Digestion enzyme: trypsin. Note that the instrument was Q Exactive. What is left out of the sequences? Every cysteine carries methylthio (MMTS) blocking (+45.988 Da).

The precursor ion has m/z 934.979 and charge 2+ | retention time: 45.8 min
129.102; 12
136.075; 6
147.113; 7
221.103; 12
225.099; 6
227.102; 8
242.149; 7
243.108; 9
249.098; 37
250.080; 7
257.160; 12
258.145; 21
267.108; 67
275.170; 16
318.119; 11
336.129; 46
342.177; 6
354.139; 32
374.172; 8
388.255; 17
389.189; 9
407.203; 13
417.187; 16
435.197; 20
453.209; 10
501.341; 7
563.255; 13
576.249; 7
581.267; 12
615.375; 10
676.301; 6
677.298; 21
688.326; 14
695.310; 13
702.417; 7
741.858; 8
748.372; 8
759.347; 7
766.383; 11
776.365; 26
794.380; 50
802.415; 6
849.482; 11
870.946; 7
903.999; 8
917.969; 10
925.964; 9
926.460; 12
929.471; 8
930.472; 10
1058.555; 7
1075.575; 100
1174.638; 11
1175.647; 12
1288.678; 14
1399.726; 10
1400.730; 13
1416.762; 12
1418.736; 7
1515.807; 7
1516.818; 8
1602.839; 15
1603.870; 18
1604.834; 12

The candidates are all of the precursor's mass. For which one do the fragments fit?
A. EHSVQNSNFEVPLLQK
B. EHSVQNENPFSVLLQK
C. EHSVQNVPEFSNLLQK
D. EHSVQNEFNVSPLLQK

C
b and y ions with a match: 14 for A, 14 for B, 19 for C and 14 for D.

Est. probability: 99%
Annotation: 129.10 = y1-H2O | 147.11 = y1 | 225.10 = int. HS | 227.10 = int. PE | 242.15 = int. LQ | 243.11 = int. QN | 249.10 = b2-H2O | 257.16 = y2-H2O | 258.15 = y2-NH3 | 267.11 = b2 | 275.17 = y2 | 336.13 = b3-H2O | 342.18 = int. VQN | 354.14 = b3 | 374.17 = int. PEF | 388.26 = y3 | 435.20 = b4-H2O | 453.21 = b4 | 501.34 = y4 | 563.26 = b5-H2O | 581.27 = b5 | 615.38 = y5 | 676.30 = b12-NH3^2+ | 677.30 = b6-H2O | 688.33 = int. PEFSNL | 695.31 = b6 | 702.42 = y6 | 766.38 = a7 | 776.37 = b7-H2O | 794.38 = b7 | 849.48 = y7 | 925.96 = parent-H2O^2+ | 926.46 = parent-NH3^2+ | 1058.56 = y9-NH3 | 1075.58 = y9 | 1174.64 = y10 | 1175.65 = y10 M+1 | 1288.68 = y11 | 1399.73 = y12-NH3 | 1400.73 = y12-NH3 M+1 | 1416.76 = y12 | 1515.81 = y13 | 1516.82 = y13 M+1 | 1602.84 = y14